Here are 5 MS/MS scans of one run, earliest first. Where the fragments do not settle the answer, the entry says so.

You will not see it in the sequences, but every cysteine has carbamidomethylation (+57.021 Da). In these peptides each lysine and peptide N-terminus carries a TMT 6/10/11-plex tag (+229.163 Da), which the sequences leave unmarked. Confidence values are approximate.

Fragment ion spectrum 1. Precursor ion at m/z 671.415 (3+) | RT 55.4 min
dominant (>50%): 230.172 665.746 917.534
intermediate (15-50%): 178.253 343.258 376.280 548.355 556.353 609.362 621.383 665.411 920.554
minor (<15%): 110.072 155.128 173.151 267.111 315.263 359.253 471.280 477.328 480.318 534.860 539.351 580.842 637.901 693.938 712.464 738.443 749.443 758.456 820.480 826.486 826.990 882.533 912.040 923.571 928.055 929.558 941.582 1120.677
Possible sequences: unknown

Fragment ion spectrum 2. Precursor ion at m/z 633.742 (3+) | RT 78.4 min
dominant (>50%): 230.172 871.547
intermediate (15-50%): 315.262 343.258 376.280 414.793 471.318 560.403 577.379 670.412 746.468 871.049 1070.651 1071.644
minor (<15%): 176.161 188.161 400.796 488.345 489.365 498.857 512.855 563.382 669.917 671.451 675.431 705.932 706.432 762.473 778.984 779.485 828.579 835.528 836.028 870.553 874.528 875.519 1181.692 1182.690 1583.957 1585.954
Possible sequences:
* IQKPVQ(+0.98)ADALK	high, 99%
Identified fragments: 230.17: cleaved tag | 315.26: a1 | 343.26: b1 | 376.28: y1 | 414.79: b3++ | 471.32: b2 | 489.37: y2 | 512.86: b5++ | 560.40: y3 | 577.38: b6++ | 670.41: b8++ | 675.43: y4 | 705.93: b9++ | 706.43: b9++ iso1 | 746.47: y5 | 762.47: b10++ | 778.98: y10++ | 779.49: y10++ iso1 | 828.58: b3 | 875.52: y6 | 1071.64: y8

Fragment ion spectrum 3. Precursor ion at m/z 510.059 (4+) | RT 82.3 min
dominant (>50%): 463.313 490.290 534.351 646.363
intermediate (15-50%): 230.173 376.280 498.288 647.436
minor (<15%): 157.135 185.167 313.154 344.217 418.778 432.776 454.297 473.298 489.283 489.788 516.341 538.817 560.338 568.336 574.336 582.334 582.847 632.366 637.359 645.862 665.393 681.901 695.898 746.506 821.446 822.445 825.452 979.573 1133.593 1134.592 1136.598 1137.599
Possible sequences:
* NYKDP(+15.99)AQVLASK	low, 55%
* none of these	low, 45%
Identified fragments: 230.17: cleaved tag | 313.15: int. P(+15.99)AQ | 344.22: b1 | 376.28: y1 | 432.78: b3++ | 463.31: y2 | 473.30: int. KD | 490.29: b4++ | 516.34: y3-H2O | 534.35: y3 | 582.33: b6++ | 637.36: b7-H2O++ | 646.36: b7++ | 647.44: y4 | 695.90: b8++ | 746.51: y5 | 979.57: b4

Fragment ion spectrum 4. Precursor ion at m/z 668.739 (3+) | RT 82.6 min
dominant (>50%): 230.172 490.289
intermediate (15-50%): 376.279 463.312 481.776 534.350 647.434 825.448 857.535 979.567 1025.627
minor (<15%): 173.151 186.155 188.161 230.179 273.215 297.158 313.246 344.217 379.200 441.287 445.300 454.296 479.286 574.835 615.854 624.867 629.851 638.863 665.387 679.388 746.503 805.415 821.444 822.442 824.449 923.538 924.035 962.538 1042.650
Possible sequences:
* NYKDPAQ(-17.03)VLASK	medium, 70%
* none of these	very low, 30%
Identified fragments: 230.17: cleaved tag | 344.22: b1 | 376.28: y1 | 379.20: int. PAQ(-17.03)V | 445.30: y2-H2O | 463.31: y2 | 479.29: a2 | 481.78: b4-NH3++ | 490.29: b4++ | 534.35: y3 | 629.85: b7++ | 647.43: y4 | 679.39: b8++ | 746.50: y5 | 857.54: y6 | 962.54: b4-NH3 | 979.57: b4 | 1025.63: y8

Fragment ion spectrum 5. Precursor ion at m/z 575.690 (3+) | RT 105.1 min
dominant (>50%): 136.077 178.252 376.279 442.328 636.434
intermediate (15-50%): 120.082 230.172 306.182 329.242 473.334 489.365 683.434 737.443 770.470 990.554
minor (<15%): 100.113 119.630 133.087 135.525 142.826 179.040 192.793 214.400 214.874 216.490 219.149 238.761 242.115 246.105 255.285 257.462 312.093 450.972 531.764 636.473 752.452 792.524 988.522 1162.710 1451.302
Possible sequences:
* VLP(+15.99)QSYGVFIK	medium, 75%
* none of these	very low, 25%
Identified fragments: 120.08: F immonium | 136.08: Y immonium | 230.17: cleaved tag | 242.12: int. P(+15.99)Q | 329.24: b1 | 376.28: y1 | 442.33: b2 | 489.37: y2 | 636.43: y3 | 683.43: b4 | 752.45: b5-H2O | 770.47: b5 | 792.52: y5 | 990.55: b7

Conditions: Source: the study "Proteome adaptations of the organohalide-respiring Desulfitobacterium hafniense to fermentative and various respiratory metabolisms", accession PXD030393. Sample species: Desulfitobacterium hafniense DCB-2. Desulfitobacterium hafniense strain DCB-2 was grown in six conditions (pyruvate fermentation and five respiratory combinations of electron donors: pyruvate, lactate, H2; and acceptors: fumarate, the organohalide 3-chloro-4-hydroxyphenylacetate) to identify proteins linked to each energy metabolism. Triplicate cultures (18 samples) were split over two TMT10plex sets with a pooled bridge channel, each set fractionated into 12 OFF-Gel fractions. Sample details: strain: DCB-2; material: cells; extract: OFF-Gel peptide fraction; fraction: 11. Proteolysis was carried out with trypsin. These are HCD spectra acquired on Orbitrap Fusion Lumos.